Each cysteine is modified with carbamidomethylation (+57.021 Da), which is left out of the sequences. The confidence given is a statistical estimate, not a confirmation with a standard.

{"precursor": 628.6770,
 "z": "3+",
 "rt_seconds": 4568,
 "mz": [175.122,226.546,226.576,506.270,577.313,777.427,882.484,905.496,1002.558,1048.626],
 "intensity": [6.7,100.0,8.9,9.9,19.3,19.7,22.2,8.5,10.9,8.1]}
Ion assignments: y1 175.122, y4 506.270, y5 577.313, y7 777.427, b9 882.484, y8 905.496, y9 1002.558
Top hit: GTIVGHIGFPQSIAMISR (90%)
Mods: none | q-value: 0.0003 | Taxon: Fervidobacterium gondwanense | Observed mass: 1883.009 Da | Order not fixed by the main ion series: G1-F9, S12-I13, M15-S17

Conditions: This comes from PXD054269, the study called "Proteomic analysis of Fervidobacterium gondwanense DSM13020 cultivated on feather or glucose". The sample originates from Fervidobacterium gondwanense DSM 13020. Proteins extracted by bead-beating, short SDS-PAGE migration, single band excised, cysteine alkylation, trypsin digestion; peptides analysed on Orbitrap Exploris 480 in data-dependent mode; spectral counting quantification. Experimental condition: strain: DSM 13020; genome: CP126501. Peptides were generated by digestion with trypsin. Acquired on Orbitrap Exploris 480.